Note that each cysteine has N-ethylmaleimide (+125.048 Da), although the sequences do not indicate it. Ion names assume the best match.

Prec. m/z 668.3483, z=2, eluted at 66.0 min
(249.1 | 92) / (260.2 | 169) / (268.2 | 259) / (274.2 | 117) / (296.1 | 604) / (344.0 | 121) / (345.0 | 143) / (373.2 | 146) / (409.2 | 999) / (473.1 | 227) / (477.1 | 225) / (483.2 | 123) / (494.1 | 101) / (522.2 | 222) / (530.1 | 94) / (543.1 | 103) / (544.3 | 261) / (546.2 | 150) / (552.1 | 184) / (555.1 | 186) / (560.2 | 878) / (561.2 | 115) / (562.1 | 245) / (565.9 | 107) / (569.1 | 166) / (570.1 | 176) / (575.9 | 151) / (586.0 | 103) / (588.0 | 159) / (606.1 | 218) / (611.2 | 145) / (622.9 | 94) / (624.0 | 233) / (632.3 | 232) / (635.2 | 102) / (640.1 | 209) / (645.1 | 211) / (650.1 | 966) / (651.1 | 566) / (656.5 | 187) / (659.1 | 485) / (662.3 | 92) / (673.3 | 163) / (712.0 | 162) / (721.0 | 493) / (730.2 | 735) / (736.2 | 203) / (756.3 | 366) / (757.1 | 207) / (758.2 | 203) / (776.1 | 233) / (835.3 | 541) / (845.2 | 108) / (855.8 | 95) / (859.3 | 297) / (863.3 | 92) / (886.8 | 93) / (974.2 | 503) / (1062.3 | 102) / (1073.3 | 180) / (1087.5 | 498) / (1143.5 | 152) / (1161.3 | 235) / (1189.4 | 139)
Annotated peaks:
- 345.0: y3 +AVR
- 473.1: y4 +Q
- 560.2: y5 +S
- 673.3: y6 +L
- 730.2: y7 +G
- 859.3: y8 +E
- 974.2: y9 +D
- 1087.5: y10 +L
- 544.3: y10²⁺
- 249.1: b2 +FT
- 477.1: b4 +LD
- 606.1: b5 +E
- 776.1: b7 +GL
- 863.3: b8 +S
- 1062.3: b10 +QA
- 1161.3: b11 +V
- 543.1: y5-NH3
- 344.0: b3-H2O
- 588.0: b5-H2O
- 645.1: b6-H2O
- 845.2: b8-H2O
- 659.1: prec-H2O²⁺
- 561.2: y5 iso1
Match: FTLDEGLSQAVR
Posterior probability: 0.99
Calculated mass: 1334.6830 Da; Precursor error: -0.7 ppm; Matched intensity: 38%; Bond coverage: 10 of 11; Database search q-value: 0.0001; Order taken from the database: F1-T2

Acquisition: Enzyme used for proteolysis: trypsin. Setup: Orbitrap Fusion Lumos, CID. MS2 resolution: low (0.5 m/z tolerance).